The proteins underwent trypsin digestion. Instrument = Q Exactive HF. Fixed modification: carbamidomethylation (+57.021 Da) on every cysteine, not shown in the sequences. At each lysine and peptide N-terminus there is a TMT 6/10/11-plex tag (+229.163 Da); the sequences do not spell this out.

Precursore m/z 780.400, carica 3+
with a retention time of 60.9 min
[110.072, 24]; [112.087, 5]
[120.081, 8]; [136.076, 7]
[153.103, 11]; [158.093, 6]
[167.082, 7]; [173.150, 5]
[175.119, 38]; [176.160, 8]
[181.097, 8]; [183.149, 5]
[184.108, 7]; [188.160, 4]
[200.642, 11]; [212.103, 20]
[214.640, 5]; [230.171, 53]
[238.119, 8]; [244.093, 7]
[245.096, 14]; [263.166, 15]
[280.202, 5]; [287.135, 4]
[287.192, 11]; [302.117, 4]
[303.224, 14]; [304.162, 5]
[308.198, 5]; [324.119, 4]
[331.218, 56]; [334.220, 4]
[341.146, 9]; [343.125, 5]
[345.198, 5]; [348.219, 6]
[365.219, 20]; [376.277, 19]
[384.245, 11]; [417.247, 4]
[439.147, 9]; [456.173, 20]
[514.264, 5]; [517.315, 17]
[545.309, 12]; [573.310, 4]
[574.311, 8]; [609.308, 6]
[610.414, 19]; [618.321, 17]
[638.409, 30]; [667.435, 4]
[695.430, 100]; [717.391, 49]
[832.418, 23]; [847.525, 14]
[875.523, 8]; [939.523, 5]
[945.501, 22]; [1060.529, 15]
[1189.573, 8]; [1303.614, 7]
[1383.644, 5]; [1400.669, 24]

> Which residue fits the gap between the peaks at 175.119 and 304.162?
Observed difference: 129.043. Matching residue: glutamate (E). Residue mass: 129.043.

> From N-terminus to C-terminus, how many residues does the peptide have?
The peptide has 19 residues.

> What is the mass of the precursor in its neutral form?
That works out to 2338.178 Da: (m/z − 1.00728) × 3.

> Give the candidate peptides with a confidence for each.
TPPLGPM[+15.9949]PNEDIDVSNLER (0.99)

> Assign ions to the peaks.
112.087  immonium R-NH3
158.093  y1-NH3
175.119  y1
184.108  internal PN-CO
212.103  internal PN
230.171  whole tag
244.093  internal NE
245.096  internal PM[+15.9949]
287.135  y2-NH3
302.117  internal GPM[+15.9949]
303.224  a1
304.162  y2
308.198  internal PPL
331.218  b1
341.146  internal PNE
365.219  internal PPLG
417.247  y3
456.173  internal PNED
514.264  y4-NH3
609.308  internal PPLGPM[+15.9949]
610.414  a4
618.321  y5
638.409  b4
667.435  a5
695.430  b5
717.391  y6
832.418  y7
875.523  b7-CH4SO
939.523  b7
945.501  y8
1060.529  y9
1189.573  y10
1303.614  y11
1383.644  y12-NH3
1400.669  y12

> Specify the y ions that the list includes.
y1, y2, y3, y5, y6, y7, y8, y9, y10, y11 and y12.

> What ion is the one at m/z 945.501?
The ion observed at m/z 945.501 is y8. It represents the last 8 residues (IDVSNLER), charge 1+.